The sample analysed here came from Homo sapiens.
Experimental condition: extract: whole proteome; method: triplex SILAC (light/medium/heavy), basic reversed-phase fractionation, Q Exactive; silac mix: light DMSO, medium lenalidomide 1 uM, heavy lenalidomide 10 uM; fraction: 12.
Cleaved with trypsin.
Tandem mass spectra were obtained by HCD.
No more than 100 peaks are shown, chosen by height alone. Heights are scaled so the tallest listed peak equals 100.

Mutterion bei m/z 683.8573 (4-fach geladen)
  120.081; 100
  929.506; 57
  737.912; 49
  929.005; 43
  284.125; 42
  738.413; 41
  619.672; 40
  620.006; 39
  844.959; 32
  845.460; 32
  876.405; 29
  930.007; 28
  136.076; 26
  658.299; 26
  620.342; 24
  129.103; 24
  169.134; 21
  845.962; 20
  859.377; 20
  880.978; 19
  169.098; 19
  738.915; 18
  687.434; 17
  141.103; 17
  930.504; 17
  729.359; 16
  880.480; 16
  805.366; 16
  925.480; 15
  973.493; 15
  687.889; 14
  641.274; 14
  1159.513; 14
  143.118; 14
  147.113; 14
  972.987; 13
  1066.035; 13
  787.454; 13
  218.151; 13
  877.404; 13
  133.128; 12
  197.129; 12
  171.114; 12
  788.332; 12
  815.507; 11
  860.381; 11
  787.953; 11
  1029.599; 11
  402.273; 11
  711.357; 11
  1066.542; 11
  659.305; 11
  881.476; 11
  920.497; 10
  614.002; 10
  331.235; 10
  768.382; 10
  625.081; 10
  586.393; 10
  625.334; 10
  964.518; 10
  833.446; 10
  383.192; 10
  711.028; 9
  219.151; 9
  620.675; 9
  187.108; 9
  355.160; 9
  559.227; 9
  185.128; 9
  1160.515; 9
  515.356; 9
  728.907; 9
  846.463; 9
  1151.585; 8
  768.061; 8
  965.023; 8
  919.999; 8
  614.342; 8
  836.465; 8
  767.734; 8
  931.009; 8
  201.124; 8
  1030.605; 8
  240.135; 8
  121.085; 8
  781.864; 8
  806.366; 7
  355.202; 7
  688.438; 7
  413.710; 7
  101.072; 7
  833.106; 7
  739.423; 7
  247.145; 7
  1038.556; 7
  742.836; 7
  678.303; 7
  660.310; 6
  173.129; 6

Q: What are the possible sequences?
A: LGNNC(+57.02)VFAPADVTSEKDVQTALALAK (confidence 99%)

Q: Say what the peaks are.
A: 101.07: imm Q, 120.08: imm F, 121.09: imm F+i, 129.10: y1-H2O, 141.10: internal AP-CO, 143.12: a2, 147.11: y1, 169.10: internal AP, 171.11: b2, 185.13: internal AL, 201.12: y2-NH3, 218.15: y2, 219.15: internal VF-CO, 240.14: internal APA, 247.15: internal VF, 284.13: internal PAD, 331.24: y3, 355.16: internal APAD, 383.19: internal PADV, 402.27: y4, 515.36: y5, 559.23: b5, 586.39: y6, 619.67: y18(3+), 620.01: y18(3+)+i, 620.34: y18(3+)+2i, 620.68: y18(3+)+3i, 641.27: b6-NH3, 658.30: b6, 659.31: b6+i, 660.31: b6+2i, 687.43: y7, 688.44: y7+i, 728.91: y14-H2O(2+), 737.91: y14(2+), 738.41: y14(2+)+i, 738.92: y14(2+)+2i, 739.42: y14(2+)+3i, 787.45: y15(2+), 787.95: y15(2+)+i, 788.33: b7-NH3, 805.37: b7, 806.37: b7+i, 815.51: y8, 844.96: y16(2+), 845.46: y16(2+)+i, 845.96: y16(2+)+2i, 846.46: y16(2+)+3i, 859.38: b8-NH3, 860.38: b8-NH3+i, 876.41: b8, 877.40: b8+i, 880.48: y17(2+), 880.98: y17(2+)+i, 881.48: y17(2+)+2i, 920.00: y18-H2O(2+), 920.50: y18-NH3(2+), 929.01: y18(2+), 929.51: y18(2+)+i, 930.01: y18(2+)+2i, 930.50: y18(2+)+3i, 964.52: y19(2+), 965.02: y19(2+)+i, 1029.60: y10, 1030.61: y10+i, 1159.51: b11, 1160.52: b11+i

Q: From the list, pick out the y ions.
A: y1, y2, y3, y4, y5, y6, y7, y8, y10, y14, y15, y16, y17, y18 and y19.

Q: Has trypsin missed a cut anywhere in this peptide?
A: The chain stayed uncut after K16, which makes 1.

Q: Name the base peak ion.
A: The ion imm F gives the peak at m/z 120.081; it corresponds to the immonium ion of phenylalanine.

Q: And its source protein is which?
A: 3-hydroxyacyl-CoA dehydrogenase type-2 (HSD17B10, Q99714), residues 54 to 79.